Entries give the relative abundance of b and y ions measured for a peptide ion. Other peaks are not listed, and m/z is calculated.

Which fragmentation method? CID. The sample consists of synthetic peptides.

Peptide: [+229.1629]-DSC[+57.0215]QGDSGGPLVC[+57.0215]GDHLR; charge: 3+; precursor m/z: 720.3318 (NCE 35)
m_z = 270.648; rel_int = 1; id = y4 2+
m_z = 288.203; rel_int = 5; id = y2
m_z = 299.159; rel_int = 2; id = y5 2+
m_z = 345.197; rel_int = 6; id = b1
m_z = 379.174; rel_int = 9; id = y6 2+
m_z = 425.262; rel_int = 17; id = y3
m_z = 428.708; rel_int = 12; id = y7 2+
m_z = 432.229; rel_int = 5; id = b2
m_z = 485.250; rel_int = 2; id = y8 2+
m_z = 533.777; rel_int = 60; id = y9 2+
m_z = 540.289; rel_int = 5; id = y4
m_z = 562.287; rel_int = 25; id = y10 2+
m_z = 590.798; rel_int = 18; id = y11 2+
m_z = 592.260; rel_int = 15; id = b3
m_z = 597.310; rel_int = 37; id = y5
m_z = 634.314; rel_int = 45; id = y12 2+
m_z = 691.828; rel_int = 6; id = y13 2+
m_z = 757.341; rel_int = 100; id = y6
m_z = 777.340; rel_int = 8; id = b5
m_z = 856.409; rel_int = 47; id = y7
m_z = 864.383; rel_int = 1; id = y16 2+
m_z = 892.367; rel_int = 45; id = b6
m_z = 907.899; rel_int = 6; id = y17 2+
m_z = 936.396; rel_int = 17; id = b16 2+
m_z = 969.493; rel_int = 8; id = y8
m_z = 979.399; rel_int = 14; id = b7
m_z = 992.938; rel_int = 18; id = b17 2+
m_z = 1036.420; rel_int = 16; id = b8
m_z = 1066.546; rel_int = 20; id = y9
m_z = 1093.442; rel_int = 45; id = b9
m_z = 1123.568; rel_int = 4; id = y10
m_z = 1180.589; rel_int = 6; id = y11
m_z = 1267.621; rel_int = 2; id = y12
m_z = 1303.579; rel_int = 6; id = b11
m_z = 1402.647; rel_int = 5; id = b12

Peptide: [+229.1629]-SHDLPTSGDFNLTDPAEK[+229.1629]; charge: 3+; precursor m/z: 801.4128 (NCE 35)
m_z = 337.208; rel_int = 4; id = y4 2+
m_z = 376.276; rel_int = 5; id = y1
m_z = 505.318; rel_int = 5; id = y2
m_z = 558.809; rel_int = 1; id = y8 2+
m_z = 569.288; rel_int = 12; id = b3
m_z = 570.280; rel_int = 12; id = b9 2+
m_z = 576.355; rel_int = 3; id = y3
m_z = 632.343; rel_int = 1; id = y9 2+
m_z = 643.814; rel_int = 6; id = b10 2+
m_z = 673.408; rel_int = 64; id = y4
m_z = 682.372; rel_int = 21; id = b4
m_z = 700.836; rel_int = 35; id = b11 2+
m_z = 757.378; rel_int = 65; id = b12 2+
m_z = 779.425; rel_int = 17; id = b5
m_z = 788.435; rel_int = 19; id = y5
m_z = 807.902; rel_int = 1; id = b13 2+
m_z = 860.933; rel_int = 7; id = y14 2+
m_z = 865.415; rel_int = 100; id = b14 2+
m_z = 880.473; rel_int = 3; id = b6
m_z = 889.483; rel_int = 32; id = y6
m_z = 913.942; rel_int = 2; id = b15 2+
m_z = 917.475; rel_int = 4; id = y15 2+
m_z = 949.460; rel_int = 5; id = b16 2+
m_z = 967.505; rel_int = 1; id = b7
m_z = 1002.567; rel_int = 5; id = y7
m_z = 1013.981; rel_int = 10; id = b17 2+
m_z = 1024.526; rel_int = 1; id = b8
m_z = 1116.610; rel_int = 3; id = y8
m_z = 1139.553; rel_int = 4; id = b9
m_z = 1263.678; rel_int = 1; id = y9
m_z = 1286.621; rel_int = 2; id = b10
m_z = 1400.664; rel_int = 1; id = b11
m_z = 1729.823; rel_int = 2; id = b14

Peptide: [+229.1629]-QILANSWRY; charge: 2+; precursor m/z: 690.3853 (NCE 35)
m_z = 338.182; rel_int = 6; id = y2
m_z = 358.229; rel_int = 91; id = b1
m_z = 471.313; rel_int = 66; id = b2
m_z = 524.262; rel_int = 14; id = y3
m_z = 584.397; rel_int = 72; id = b3
m_z = 599.848; rel_int = 96; id = b8 2+
m_z = 611.294; rel_int = 16; id = y4
m_z = 655.434; rel_int = 56; id = b4
m_z = 725.337; rel_int = 26; id = y5
m_z = 769.477; rel_int = 48; id = b5
m_z = 796.374; rel_int = 58; id = y6
m_z = 856.509; rel_int = 67; id = b6
m_z = 909.458; rel_int = 96; id = y7
m_z = 1022.542; rel_int = 100; id = y8
m_z = 1042.588; rel_int = 16; id = b7

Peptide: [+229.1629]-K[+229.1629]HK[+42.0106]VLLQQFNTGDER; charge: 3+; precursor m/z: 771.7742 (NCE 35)
m_z = 304.162; rel_int = 25; id = y2
m_z = 362.747; rel_int = 2; id = b2 2+
m_z = 447.800; rel_int = 32; id = b3 2+
m_z = 476.210; rel_int = 2; id = y4
m_z = 483.717; rel_int = 12; id = y8 2+
m_z = 497.334; rel_int = 40; id = b4 2+
m_z = 553.876; rel_int = 33; id = b5 2+
m_z = 577.258; rel_int = 3; id = y5
m_z = 587.428; rel_int = 6; id = b1
m_z = 610.418; rel_int = 23; id = b6 2+
m_z = 660.831; rel_int = 3; id = y11 2+
m_z = 674.447; rel_int = 21; id = b7 2+
m_z = 691.301; rel_int = 7; id = y6
m_z = 724.487; rel_int = 6; id = b2
m_z = 738.477; rel_int = 28; id = b8 2+
m_z = 812.011; rel_int = 11; id = b9 2+
m_z = 838.369; rel_int = 14; id = y7
m_z = 863.947; rel_int = 3; id = y14 2+
m_z = 869.032; rel_int = 13; id = b10 2+
m_z = 894.593; rel_int = 3; id = b3
m_z = 919.556; rel_int = 4; id = b11 2+
m_z = 948.067; rel_int = 5; id = b12 2+
m_z = 966.428; rel_int = 11; id = y8
m_z = 993.661; rel_int = 5; id = b4
m_z = 1005.580; rel_int = 100; id = b13 2+
m_z = 1070.102; rel_int = 13; id = b14 2+
m_z = 1094.486; rel_int = 12; id = y9
m_z = 1106.745; rel_int = 4; id = b5
m_z = 1207.570; rel_int = 10; id = y10
m_z = 1219.829; rel_int = 4; id = b6
m_z = 1320.654; rel_int = 8; id = y11
m_z = 1347.888; rel_int = 2; id = b7
m_z = 1419.723; rel_int = 3; id = y12

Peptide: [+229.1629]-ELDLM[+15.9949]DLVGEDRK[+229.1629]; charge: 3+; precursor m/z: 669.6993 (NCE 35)
m_z = 266.692; rel_int = 40; id = y2 2+
m_z = 523.314; rel_int = 100; id = y7 2+
m_z = 587.324; rel_int = 60; id = b3
m_z = 710.887; rel_int = 20; id = y10 2+
m_z = 962.470; rel_int = 40; id = b6

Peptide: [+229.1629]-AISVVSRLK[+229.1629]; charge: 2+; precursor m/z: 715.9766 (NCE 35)
m_z = 301.207; rel_int = 44; id = b1
m_z = 366.750; rel_int = 4; id = y4 2+
m_z = 376.276; rel_int = 38; id = y1
m_z = 414.291; rel_int = 47; id = b2
m_z = 416.284; rel_int = 6; id = y5 2+
m_z = 471.800; rel_int = 27; id = b7 2+
m_z = 489.360; rel_int = 31; id = y2
m_z = 501.323; rel_int = 36; id = b3
m_z = 509.335; rel_int = 8; id = y7 2+
m_z = 528.342; rel_int = 9; id = b8 2+
m_z = 565.877; rel_int = 6; id = y8 2+
m_z = 600.392; rel_int = 41; id = b4
m_z = 645.461; rel_int = 10; id = y3
m_z = 699.460; rel_int = 28; id = b5
m_z = 732.493; rel_int = 25; id = y4
m_z = 786.492; rel_int = 9; id = b6
m_z = 831.561; rel_int = 39; id = y5
m_z = 930.630; rel_int = 17; id = y6
m_z = 942.593; rel_int = 27; id = b7
m_z = 1017.662; rel_int = 100; id = y7
m_z = 1055.677; rel_int = 30; id = b8
m_z = 1130.746; rel_int = 45; id = y8